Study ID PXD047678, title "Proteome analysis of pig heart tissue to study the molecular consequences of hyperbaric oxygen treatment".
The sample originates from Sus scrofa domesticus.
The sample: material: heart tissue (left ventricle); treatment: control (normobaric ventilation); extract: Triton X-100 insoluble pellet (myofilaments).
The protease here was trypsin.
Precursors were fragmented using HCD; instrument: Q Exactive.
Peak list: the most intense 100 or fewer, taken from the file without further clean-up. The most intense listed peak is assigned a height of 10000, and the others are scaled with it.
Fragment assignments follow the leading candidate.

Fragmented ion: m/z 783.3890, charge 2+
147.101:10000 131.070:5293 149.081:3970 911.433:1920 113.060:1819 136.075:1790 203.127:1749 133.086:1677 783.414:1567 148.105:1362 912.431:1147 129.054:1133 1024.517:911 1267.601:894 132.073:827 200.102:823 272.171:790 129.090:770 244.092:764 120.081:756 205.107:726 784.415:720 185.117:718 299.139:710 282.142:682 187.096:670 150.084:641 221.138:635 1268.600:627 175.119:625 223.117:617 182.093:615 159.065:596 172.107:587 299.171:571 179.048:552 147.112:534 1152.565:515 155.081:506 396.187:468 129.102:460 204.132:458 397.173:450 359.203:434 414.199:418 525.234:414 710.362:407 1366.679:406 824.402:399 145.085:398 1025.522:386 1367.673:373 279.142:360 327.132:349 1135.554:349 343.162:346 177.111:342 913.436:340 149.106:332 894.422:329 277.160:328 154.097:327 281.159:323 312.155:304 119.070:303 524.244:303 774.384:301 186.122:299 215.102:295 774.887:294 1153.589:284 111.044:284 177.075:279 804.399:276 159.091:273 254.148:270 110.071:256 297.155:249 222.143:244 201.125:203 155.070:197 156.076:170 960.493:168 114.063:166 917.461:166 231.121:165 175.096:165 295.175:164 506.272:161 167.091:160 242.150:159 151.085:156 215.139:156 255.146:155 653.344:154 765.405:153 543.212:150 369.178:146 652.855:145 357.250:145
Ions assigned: 120.081: immonium F, 172.107: a2, 175.119: y1, 182.093: b2-H2O, 200.102: b2, 255.146: y2-NH3, 272.171: y2, 281.159: b3-H2O, 282.142: b3-NH3, 299.171: b3, 343.162: VDQ internal, 359.203: y3, 396.187: b4-H2O, 397.173: b4-NH3, 414.199: b4, 506.272: y4, 524.244: b5-H2O, 525.234: b5-NH3, 653.344: y5, 710.362: y6, 774.384: precursor-H2O 2+, 774.887: precursor-H2O 2+ isotope, 824.402: y7, 894.422: y8-NH3, 911.433: y8, 912.431: y8 isotope, 913.436: y8 2nd isotope, 1024.517: y9, 1025.522: y9 isotope, 1135.554: y10-NH3, 1152.565: y10, 1267.601: y11, 1268.600: y11 isotope, 1366.679: y12, 1367.673: y12 isotope
Proposed peptides: {"QAVDQISNGFFSPR": "99%"}
Chemical formula: C69H104N20O22
Monoisotopic mass: 1564.7634 Da
Precursor mass error: +0.0 ppm
Matched intensity: 27%
Cleavages seen: 12 of 13
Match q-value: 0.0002
Precursor neutral mass: 1564.763 Da